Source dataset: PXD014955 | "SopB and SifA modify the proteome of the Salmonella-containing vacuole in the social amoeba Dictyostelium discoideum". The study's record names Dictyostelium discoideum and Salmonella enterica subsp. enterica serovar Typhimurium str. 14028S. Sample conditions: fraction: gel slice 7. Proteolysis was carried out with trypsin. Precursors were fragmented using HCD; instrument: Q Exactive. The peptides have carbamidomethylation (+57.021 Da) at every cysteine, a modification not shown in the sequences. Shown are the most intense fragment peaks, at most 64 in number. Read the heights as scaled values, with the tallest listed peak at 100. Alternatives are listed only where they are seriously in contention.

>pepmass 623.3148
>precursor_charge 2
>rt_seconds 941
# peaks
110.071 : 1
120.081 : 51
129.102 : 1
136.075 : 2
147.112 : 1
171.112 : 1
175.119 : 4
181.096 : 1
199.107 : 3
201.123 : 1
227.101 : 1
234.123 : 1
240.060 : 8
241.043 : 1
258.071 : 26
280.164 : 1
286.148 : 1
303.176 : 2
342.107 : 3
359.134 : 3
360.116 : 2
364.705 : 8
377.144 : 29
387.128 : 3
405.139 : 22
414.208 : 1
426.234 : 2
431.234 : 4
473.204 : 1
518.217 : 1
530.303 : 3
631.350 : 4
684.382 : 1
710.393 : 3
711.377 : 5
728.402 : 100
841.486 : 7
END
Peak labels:
y1 175.119
y2 303.176
y3 431.234
y4 530.303
y5 631.350
y6 728.402
y6++ 364.705
y7 841.486
b2 258.071
b3 405.139
b4 518.217
y2-NH3 286.148
y3-NH3 414.208
y6-H2O 710.393
y6-NH3 711.377
b2-H2O 240.060
b2-NH3 241.043
b3-H2O 387.128
a3 377.144
internal PT-CO 171.112
internal PT-H2O 181.096
internal PT 199.107
internal TV 201.123
internal PTVQ 426.234
imm(F) 120.081
Candidate: (fo)-DNFIPTVQQR, fairly confident, 85%; alternatively other, doubtful, 15%
Calculated mass: 1244.6150 Da | Share of listed intensity explained: 94% | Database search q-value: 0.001 | Protein's organism: Dictyostelium discoideum | Order taken from the database: D1-N2